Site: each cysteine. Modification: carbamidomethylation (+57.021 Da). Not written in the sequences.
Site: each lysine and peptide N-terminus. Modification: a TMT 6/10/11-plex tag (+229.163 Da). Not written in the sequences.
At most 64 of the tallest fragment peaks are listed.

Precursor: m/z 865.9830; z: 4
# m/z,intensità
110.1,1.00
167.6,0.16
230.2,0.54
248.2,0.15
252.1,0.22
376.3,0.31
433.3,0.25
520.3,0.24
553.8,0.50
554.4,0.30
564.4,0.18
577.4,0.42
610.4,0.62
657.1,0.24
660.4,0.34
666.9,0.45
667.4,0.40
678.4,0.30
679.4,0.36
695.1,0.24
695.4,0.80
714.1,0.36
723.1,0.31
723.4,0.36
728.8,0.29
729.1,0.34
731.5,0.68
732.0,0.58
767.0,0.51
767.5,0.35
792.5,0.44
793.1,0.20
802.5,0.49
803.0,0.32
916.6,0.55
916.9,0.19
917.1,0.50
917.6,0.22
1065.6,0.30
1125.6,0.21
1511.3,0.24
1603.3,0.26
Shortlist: {"KYQVELLEAALDHNTIVCLNTGSGK": 0.99}
Mods: only the fixed ones
Monoisotopic mass: 3459.9004 Da
Bonds covered: 17 of 24
From protein: Endoribonuclease Dicer (Dicer1, Q8R418)
Position in protein: 46-70
Taxon: Mus musculus
Residues whose order the peaks leave open: K1-E5, L11-D12, I16-V17, C18-L19
Peak labels: immonium H at 110.1 | y1+ at 376.3 | y2+ at 433.3 | y3+ at 520.3 | b5++ at 553.8 | y4+ at 577.4 | b6++ at 610.4 | b13+++ at 657.1 | b7++ at 666.9 | y5+ at 678.4 | b14+++ at 695.4 | b15+++ at 729.1 | b8++ at 731.5 | b9++ at 767.0 | y6+ at 792.5 | b10++ at 802.5 | b12++ at 916.6 | y8+ at 1065.6

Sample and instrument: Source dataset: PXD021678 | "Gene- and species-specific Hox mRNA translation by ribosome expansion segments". Origin (species): Mus musculus. Experimental condition: strain: FVB; material: embryo lysate; time: embryonic day 11.5; extract: 4xS1m aptamer RNA pulldown, RNase A eluate. Enzymatic digestion was performed using trypsin. Recorded with HCD fragmentation (instrument: LTQ Orbitrap Elite). Expect fragment mass errors of up to 0.5 m/z.